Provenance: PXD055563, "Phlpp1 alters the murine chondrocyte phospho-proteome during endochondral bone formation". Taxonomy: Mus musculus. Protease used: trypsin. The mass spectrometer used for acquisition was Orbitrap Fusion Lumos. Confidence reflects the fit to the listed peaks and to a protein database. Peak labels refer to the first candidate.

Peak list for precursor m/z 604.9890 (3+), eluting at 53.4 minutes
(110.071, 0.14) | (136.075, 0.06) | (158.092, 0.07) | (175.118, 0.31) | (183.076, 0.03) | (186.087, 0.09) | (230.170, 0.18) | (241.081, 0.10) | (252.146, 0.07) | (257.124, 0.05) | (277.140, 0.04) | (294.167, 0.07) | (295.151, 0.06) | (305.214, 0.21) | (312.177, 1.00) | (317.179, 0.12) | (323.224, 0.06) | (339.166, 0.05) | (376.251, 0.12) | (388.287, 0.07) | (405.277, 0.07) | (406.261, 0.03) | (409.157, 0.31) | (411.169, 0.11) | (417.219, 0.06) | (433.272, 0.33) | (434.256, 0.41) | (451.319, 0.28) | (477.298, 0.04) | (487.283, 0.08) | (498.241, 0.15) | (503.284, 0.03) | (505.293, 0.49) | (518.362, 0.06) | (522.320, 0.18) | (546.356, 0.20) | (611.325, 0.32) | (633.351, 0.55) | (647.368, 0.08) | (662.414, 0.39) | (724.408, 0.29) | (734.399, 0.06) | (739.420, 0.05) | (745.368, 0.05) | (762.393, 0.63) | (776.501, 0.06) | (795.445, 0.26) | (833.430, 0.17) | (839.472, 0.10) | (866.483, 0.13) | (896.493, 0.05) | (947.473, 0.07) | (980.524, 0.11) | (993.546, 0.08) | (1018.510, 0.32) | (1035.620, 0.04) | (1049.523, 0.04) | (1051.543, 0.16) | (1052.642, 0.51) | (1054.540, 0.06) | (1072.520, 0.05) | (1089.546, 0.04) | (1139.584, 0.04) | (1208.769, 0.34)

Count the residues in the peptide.
Its length is 14 residues.

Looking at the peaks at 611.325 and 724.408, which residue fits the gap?
Subtraction gives 113.083, which matches the residue mass of leucine or isoleucine (L/I) (113.084).

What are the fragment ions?
y1 +R	175.118
y2 +H	312.177
y4 +AD	498.241
y5 +L	611.325
y6 +I	724.408
y7 +A	795.445
y8 +A	866.483
y9 +N	980.524
b1 +(+304.21)-E	434.256
b2 +A	505.293
b3 +Q	633.351
b4 +E	762.393
b5 +A	833.430
b6 +N	947.473
b7 +A	1018.510
b8 +A	1089.546
y1-NH3	158.092
y2-H2O	294.167
y2-NH3	295.151
b2-H2O	487.283
b4-NH3	745.368
b8-NH3	1072.520
a1	406.261
a2	477.298
a4	734.399
int. AN	186.087
int. ANA	257.124
H immonium	110.071
tag ion	305.214

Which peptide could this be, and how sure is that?
(+304.21)-EAQEANAAILADHR
Probability correct: 0.99

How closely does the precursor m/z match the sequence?
The theoretical value, m/z 604.9890, yields a relative error of +0.1 ppm.

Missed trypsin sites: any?
No.